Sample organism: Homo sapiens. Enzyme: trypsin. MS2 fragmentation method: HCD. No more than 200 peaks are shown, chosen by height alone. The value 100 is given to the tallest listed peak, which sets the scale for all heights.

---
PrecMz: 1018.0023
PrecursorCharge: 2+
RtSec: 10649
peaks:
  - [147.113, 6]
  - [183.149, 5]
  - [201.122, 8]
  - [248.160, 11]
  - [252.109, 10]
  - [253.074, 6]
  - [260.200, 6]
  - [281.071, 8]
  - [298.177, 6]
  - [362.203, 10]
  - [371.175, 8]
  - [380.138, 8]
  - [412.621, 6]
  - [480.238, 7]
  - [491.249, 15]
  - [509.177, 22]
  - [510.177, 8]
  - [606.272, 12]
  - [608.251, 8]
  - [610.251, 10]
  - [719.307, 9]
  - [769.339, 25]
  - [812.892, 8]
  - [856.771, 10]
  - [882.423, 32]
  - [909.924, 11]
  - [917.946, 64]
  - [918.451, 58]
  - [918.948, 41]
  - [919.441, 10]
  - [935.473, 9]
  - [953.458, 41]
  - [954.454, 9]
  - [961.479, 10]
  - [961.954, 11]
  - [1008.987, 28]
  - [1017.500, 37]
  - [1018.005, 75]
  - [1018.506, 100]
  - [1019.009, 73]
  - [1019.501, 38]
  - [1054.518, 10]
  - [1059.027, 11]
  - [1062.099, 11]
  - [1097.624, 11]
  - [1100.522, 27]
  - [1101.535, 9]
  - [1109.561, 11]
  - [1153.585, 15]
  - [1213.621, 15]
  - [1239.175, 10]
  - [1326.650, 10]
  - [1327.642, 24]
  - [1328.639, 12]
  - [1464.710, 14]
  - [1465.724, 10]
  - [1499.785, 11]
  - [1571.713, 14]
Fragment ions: y1 +K at 147.11 | y2 +T at 248.16 | y3 +N at 362.20 | y4 +E at 491.25 | y5 +D at 606.27 | y6 +Y at 769.34 | y7 +L at 882.42 | y8 +A at 953.46 | y9 +F at 1100.52 | y10 +L at 1213.62 | y11 +N at 1327.64 | y12 +H at 1464.71 | y15(2+) +PLC(cam) at 917.95 | b2 +IS at 201.12 | b3 +P at 298.18 | b8 at 935.47 | b10 +FA at 1153.59 | precursor-18(2+) at 1008.99 | precursor(2+) at 1018.01 | int. HN at 252.11 | int. PLC(cam) at 371.18 | y15(2+) M+1 at 918.45 | y15(2+) M+2 at 918.95 | y8 M+1 at 954.45 | precursor(2+) M+1 at 1018.51 | precursor(2+) M+2 at 1019.01 | y9 M+1 at 1101.54 | y11 M+1 at 1328.64 | y12 M+1 at 1465.72
Matches:
1. ISPLC(cam)HNLFALYDENTK (99%)
Modified residues: carbamidomethylation on C5
Molecular formula: C91H139N23O28S
Theoretical neutral mass: 2033.9881 Da
Mass error: +1.0 ppm
Intensity explained: 70%
Protein's organism: Homo sapiens